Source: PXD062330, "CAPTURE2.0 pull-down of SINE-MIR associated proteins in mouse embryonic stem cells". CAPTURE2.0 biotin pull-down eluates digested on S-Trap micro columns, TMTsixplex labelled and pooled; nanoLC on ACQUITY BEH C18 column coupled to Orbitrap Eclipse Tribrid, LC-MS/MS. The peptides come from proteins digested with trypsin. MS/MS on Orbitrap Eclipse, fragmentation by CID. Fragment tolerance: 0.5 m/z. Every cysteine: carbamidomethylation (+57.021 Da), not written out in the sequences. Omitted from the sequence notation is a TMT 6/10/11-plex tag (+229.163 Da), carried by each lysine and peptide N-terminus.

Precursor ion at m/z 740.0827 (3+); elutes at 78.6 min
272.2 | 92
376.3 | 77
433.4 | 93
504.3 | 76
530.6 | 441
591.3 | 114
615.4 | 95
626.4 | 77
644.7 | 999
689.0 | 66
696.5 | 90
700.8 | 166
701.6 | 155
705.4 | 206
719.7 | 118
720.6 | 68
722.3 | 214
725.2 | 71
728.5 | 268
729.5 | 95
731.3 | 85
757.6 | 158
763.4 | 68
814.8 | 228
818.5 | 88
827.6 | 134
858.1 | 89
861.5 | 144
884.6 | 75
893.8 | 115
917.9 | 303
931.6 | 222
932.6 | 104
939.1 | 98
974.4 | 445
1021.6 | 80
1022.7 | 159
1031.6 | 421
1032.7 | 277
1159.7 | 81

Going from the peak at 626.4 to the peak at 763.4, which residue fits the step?
A residue mass of 137.1, that of histidine (H), matches the observed gap of 137.0.

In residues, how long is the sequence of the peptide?
17 residues in total.

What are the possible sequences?
1) SAQVLVQELEEHQLIPR (99%)

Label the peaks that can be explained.
272.2: y2
615.4: b4
626.4: y5
696.5: y11 2+
719.7: b11-H2O 2+
728.5: b5 or b11 2+
763.4: y6
827.6: b6
917.9: b14 2+
974.4: b15 2+
1021.6: y8
1022.7: b16 2+

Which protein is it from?
Bromodomain and WD repeat-containing protein 3 (Brwd3, A2AHJ4), residues 28 to 44.